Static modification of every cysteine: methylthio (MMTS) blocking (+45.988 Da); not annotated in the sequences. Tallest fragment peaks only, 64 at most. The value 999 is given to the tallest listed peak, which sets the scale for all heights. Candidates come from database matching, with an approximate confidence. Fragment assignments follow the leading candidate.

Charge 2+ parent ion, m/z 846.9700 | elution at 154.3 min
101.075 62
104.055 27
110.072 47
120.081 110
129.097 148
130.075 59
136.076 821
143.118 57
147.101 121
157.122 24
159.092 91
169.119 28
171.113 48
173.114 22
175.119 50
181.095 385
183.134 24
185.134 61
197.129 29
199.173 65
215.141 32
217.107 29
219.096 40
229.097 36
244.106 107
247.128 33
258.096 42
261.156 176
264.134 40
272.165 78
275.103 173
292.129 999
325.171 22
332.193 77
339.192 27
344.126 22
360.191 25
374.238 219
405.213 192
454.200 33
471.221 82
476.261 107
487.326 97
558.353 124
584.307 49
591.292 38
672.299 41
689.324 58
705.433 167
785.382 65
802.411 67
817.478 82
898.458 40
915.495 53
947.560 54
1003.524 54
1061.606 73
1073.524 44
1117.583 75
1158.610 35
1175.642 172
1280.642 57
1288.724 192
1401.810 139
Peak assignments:
261.156: y2
374.238: y3
487.326: y4
558.353: y5
705.433: y6
947.560: y8
1061.606: y9
1175.642: y10
1288.724: y11
1401.810: y12
292.129: b2
405.213: b3
1158.610: y10-NH3
275.103: b2-NH3
1117.583: b9-H2O
264.134: a2
471.221: LNNE internal
120.081: imm(F)
136.076: imm(Y)
Best match: YQILNNEIFAILNK (prob. 0.99)
Modified residues: none
Chemical formula: C79H125N19O22
Calculated mass: 1691.9247 Da
Matched intensity: 59%
Organism: Gallus gallus
Observed mass: 1691.925 Da

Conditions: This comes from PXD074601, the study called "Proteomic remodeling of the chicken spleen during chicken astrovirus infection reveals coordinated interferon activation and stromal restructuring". Organism(s): Gallus gallus. Experimental condition: strain: specific-pathogen-free White Leghorn; material: spleen; time: 4 days post-infection. The protease here was trypsin. Acquired on Q Exactive.